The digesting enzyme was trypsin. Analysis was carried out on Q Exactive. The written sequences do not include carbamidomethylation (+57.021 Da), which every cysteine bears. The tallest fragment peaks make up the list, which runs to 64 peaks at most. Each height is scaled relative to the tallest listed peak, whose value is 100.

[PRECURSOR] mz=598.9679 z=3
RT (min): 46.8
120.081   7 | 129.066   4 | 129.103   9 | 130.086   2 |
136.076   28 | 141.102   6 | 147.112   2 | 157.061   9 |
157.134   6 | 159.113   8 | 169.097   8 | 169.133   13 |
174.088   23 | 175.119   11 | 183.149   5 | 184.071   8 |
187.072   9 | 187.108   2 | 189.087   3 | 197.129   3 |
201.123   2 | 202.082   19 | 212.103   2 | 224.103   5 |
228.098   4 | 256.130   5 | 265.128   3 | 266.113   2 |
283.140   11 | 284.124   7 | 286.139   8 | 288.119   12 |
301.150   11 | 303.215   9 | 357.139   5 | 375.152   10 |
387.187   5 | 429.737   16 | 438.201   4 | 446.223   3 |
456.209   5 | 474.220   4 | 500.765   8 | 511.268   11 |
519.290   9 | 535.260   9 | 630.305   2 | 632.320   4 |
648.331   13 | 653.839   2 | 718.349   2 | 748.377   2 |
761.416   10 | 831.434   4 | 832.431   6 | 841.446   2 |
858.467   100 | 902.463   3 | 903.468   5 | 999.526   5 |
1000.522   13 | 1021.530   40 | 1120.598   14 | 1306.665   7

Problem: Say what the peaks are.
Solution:
  136.076 Imm-Y
  159.113 int. SV-28
  169.097 int. SV-18
  174.088 a2
  175.119 y1
  184.071 b2-18
  187.072 int. GE
  187.108 int. SV
  189.087 int. ST
  202.082 b2
  283.140 b3-18
  284.124 b3-17
  286.139 int. GEV
  288.119 int. TGE
  301.150 b3
  303.215 y2
  375.152 int. STGE
  387.187 int. TGEV
  429.737 y7^2
  474.220 int. ESEK
  511.268 y8^2
  519.290 y4
  648.331 y5
  653.839 y11^2
  761.416 y6
  841.446 y7-17
  858.467 y7
  1021.530 y8
  1120.598 y9
  1306.665 y11

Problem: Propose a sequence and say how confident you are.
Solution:
1) NSVSTGEVYPLESEKR	almost certain

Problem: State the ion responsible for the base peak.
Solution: The peak at m/z 858.467 is y7: the last 7 residues (PLESEKR), charge 1+.